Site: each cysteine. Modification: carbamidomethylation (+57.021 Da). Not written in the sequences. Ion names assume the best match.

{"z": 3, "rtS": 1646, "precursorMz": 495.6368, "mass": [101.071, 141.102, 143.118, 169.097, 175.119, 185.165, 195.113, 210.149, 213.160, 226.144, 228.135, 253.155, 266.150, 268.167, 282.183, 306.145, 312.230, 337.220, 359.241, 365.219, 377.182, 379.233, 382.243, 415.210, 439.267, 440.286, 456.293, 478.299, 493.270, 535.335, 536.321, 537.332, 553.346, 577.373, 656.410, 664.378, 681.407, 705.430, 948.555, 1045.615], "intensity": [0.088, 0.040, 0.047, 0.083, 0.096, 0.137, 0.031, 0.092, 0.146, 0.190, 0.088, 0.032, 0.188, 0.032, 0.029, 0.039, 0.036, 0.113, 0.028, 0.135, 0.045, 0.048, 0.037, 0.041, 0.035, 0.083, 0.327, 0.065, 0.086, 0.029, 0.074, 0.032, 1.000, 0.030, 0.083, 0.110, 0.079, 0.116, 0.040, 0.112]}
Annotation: 175.119 y(1); 359.241 y(3); 456.293 y(4); 553.346 y(5); 681.407 y(6); 948.555 y(9); 1045.615 y(10); 213.160 b(2); 312.230 b(3); 440.286 b(4); 537.332 b(5); 705.430 b(7); 439.267 y(4)-NH3; 536.321 y(5)-NH3; 664.378 y(6)-NH3; 185.165 a(2); 141.102 int. PA-CO; 169.097 int. PA; 195.113 int. PP; 228.135 int. VQ; 266.150 int. PPA; 268.167 int. PAV; 282.183 int. PAL; 365.219 int. PPAV; 379.233 int. PPAL; 101.071 immonium Q
Assignment: IVVQPPAVQPPALR, probability 99%
PTMs: none
Calculated mass: 1483.8875 Da
Backbone bonds with an ion: 10 of 13
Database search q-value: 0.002
Observed mass: 1483.889 Da

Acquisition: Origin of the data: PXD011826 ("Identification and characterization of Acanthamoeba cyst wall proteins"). In terms of species, the sample is from Acanthamoeba castellanii str. Neff. The sample: strain: Neff; material: purified mature cyst walls. Digestion of the proteins employed trypsin.